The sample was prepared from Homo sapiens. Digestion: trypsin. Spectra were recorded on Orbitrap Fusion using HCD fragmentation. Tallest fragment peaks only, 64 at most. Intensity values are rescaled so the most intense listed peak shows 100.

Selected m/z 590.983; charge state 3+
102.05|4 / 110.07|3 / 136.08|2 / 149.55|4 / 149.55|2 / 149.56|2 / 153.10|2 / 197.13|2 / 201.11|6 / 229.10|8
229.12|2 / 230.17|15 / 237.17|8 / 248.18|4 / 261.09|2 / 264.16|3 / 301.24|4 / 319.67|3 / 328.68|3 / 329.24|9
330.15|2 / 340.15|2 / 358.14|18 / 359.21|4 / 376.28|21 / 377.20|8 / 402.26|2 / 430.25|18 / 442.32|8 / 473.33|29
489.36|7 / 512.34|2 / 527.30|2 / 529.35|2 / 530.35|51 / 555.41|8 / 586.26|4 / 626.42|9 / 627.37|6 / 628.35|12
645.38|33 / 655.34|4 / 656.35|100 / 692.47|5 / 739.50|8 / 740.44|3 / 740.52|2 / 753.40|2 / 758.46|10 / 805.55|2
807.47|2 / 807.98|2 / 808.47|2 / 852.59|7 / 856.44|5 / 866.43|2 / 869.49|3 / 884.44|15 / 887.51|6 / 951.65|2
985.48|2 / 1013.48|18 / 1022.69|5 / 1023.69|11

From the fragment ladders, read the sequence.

The 3+ precursor at m/z 590.983 corresponds to a neutral mass of 1769.927 Da.

Take water plus a proton (19.018) as the start and read the y series from the C-terminus:
y1 376.28: +357.26 = K(+229.16)
y2 473.33: +97.05 = P
y3 530.35: +57.02 = G
y4 645.38: +115.03 = D
y5 758.46: +113.08 = L/I
y6 887.51: +129.05 = E
MH+ - last y ion: 883.42 = unidentified residues

Reading the b ions from the N-terminus, with a proton (1.007) as the start:
b1 359.21: +358.20 = E with the terminal +229.16
b2 430.25: +71.04 = A
b3 527.30: +97.05 = P
b4 656.35: +129.05 = E
b5 753.40: +97.05 = P
b6 884.44: +131.04 = M
b7 1013.48: +129.04 = E

Sequence matched: (tmt)-EAPEPMELDGPK(tmt) (theoretical mass 1769.928 Da). The mass differences alone cannot distinguish L from I.

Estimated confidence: 99%
Marked peaks:
y1 376.28
y2 473.33
y2++ 237.17
y3 530.35
y4 645.38
y5 758.46
y6 887.51
b1 359.21
b2 430.25
b3 527.30
b4 656.35
b5 753.40
b6 884.44
b7 1013.48
y3-H2O 512.34
y4-H2O 627.37
y4-NH3 628.35
y6-H2O 869.49
b6-H2O 866.43
a2 402.26
a6 856.44
a7 985.48
int. PM-CO 201.11
int. PM 229.10
int. LD 229.12
int. ME 261.09
int. EPM 358.14
int. PMELD 586.26
immonium E 102.05
intact tag 230.17